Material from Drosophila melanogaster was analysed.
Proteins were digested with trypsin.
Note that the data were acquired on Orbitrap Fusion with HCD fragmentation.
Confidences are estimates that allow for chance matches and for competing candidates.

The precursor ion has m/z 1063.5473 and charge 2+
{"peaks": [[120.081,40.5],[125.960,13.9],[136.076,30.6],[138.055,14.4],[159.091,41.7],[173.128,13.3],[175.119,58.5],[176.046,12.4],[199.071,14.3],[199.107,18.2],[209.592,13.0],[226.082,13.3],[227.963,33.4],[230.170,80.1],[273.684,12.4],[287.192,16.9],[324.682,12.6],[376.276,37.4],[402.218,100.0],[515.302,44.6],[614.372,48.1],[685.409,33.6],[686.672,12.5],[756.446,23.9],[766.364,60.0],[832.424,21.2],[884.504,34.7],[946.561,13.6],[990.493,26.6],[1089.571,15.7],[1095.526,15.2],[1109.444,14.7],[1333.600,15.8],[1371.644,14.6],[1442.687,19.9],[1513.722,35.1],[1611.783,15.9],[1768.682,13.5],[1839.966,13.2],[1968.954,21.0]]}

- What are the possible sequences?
  - [TMT6plex]-GDLVAAQFTLDNQWYR (0.99)

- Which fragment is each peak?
  b(2) at 402.218; whole tag at 230.170; y(5) at 766.364; y(1) at 175.119; b(4) at 614.372; b(3) at 515.302; W immonium at 159.091; F immonium at 120.081; b(7) at 884.504; b(5) at 685.409; Y immonium at 136.076; b(6) at 756.446; b(1) at 287.192; y(13) at 1611.783; y(8) at 1095.526